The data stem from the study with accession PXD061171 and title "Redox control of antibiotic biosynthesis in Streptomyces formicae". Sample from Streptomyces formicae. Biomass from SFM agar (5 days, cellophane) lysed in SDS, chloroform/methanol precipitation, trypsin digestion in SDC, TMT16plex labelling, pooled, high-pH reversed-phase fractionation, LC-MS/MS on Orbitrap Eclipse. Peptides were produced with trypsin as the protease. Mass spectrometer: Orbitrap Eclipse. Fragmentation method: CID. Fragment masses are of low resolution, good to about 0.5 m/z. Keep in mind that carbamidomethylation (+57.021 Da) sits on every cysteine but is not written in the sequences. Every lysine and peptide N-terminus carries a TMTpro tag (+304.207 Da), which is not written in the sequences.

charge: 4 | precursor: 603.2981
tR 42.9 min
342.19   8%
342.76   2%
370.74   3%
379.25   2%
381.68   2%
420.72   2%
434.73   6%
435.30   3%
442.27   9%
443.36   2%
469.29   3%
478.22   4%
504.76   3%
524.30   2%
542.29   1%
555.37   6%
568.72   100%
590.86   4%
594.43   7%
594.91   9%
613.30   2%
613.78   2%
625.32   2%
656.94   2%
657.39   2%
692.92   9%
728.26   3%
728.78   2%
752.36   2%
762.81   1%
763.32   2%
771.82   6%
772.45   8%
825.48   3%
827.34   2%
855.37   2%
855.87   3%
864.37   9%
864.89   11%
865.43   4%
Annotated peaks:
| m/z | ion |
|---|---|
| 524.30 | y4 |
| 625.32 | y5 |
| 692.92 | y12^2 |
| 728.26 | y13^2 |
| 771.82 | y14^2 |
| 864.37 | y16^2 |
| 442.27 | b1 |
| 555.37 | b2 |
| 370.74 | b4^2 |
| 443.36 | b1+i |
Ranked matches:
1. HLQGQSAGEYTGDHTSYVR: 0.99
Modified residues: only the fixed ones
Calculated monoisotopic mass: 2409.1634 Da
Share of listed intensity explained: 20%
Cleavages seen: 9 of 18
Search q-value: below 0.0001
Protein's organism: Streptomyces formicae
Order taken from the database: G8-H14, S16-R19